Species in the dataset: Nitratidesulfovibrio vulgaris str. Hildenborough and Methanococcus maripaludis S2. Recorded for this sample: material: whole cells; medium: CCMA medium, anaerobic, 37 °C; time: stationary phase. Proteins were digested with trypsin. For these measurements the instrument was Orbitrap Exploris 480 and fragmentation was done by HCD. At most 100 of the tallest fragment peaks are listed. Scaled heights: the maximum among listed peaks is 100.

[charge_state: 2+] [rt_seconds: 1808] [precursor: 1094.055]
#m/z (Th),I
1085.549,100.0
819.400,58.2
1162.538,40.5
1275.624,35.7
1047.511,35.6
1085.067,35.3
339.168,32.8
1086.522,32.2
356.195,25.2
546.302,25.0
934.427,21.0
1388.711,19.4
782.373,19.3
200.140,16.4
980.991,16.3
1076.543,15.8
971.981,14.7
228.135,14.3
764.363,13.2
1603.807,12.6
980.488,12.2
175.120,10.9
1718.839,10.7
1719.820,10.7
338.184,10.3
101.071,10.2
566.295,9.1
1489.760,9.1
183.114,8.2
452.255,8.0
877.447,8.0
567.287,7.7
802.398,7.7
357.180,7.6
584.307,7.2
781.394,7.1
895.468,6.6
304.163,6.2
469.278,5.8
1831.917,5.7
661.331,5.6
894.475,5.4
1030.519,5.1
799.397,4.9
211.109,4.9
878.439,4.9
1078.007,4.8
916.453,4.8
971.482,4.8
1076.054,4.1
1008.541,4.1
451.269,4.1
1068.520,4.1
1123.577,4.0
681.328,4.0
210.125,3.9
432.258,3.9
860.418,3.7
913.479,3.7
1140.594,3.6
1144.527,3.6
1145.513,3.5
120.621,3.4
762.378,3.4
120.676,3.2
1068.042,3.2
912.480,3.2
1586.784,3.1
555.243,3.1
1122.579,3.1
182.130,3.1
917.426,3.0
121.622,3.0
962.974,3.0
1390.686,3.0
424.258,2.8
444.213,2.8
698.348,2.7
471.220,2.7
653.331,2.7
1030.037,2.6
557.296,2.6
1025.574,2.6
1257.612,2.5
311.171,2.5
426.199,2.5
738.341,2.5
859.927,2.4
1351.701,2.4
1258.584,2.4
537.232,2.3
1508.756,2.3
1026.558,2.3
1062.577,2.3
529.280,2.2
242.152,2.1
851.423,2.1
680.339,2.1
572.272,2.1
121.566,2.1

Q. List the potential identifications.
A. {"QVQLDNTLLDLDGTDNKER": 0.99}

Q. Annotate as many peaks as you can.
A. y1 = 175.120 | y2 = 304.163 | y3 = 432.258 | y4 = 546.302 | y5 = 661.331 | y6 = 762.378 | y7 = 819.400 | y8 = 934.427 | y9 = 1047.511 | y10 = 1162.538 | y11 = 1275.624 | y12 = 1388.711 | y13 = 1489.760 | y14 = 1603.807 | y14++ = 802.398 | y15 = 1718.839 | y15++ = 859.927 | y16 = 1831.917 | y16++ = 916.453 | y17++ = 980.488 | b2 = 228.135 | b3 = 356.195 | b4 = 469.278 | b5 = 584.307 | b6 = 698.348 | b7 = 799.397 | b8 = 912.480 | b9 = 1025.574 | b10 = 1140.594 | y4-NH3 = 529.280 | y10-H2O = 1144.527 | y10-NH3 = 1145.513 | y11-H2O = 1257.612 | y11-NH3 = 1258.584 | y14-NH3 = 1586.784 | y17-H2O++ = 971.482 | y17-NH3++ = 971.981 | b2-H2O = 210.125 | b2-NH3 = 211.109 | b3-H2O = 338.184 | b3-NH3 = 339.168 | b4-H2O = 451.269 | b4-NH3 = 452.255 | b5-H2O = 566.295 | b5-NH3 = 567.287 | b6-H2O = 680.339 | b6-NH3 = 681.328 | b7-H2O = 781.394 | b7-NH3 = 782.373 | b8-H2O = 894.475 | b8-NH3 = 895.468 | b9-NH3 = 1008.541 | b10-H2O = 1122.579 | b10-NH3 = 1123.577 | b14-H2O = 1508.756 | a1 = 101.071 | a2 = 200.140 | parent-NH3++ = 1085.549 | int QL = 242.152 | int QLD = 357.180 | int LDNT = 444.213 | int QLDN = 471.220 | y17++ M+1 = 980.991

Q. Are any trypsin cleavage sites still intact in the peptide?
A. Number missed: 1, directly after K17.

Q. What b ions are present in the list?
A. b2, b3, b4, b5, b6, b7, b8, b9 and b10.

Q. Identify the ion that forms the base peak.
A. The ion parent-NH3++ accounts for m/z 1085.549: the whole peptide after loss of ammonia.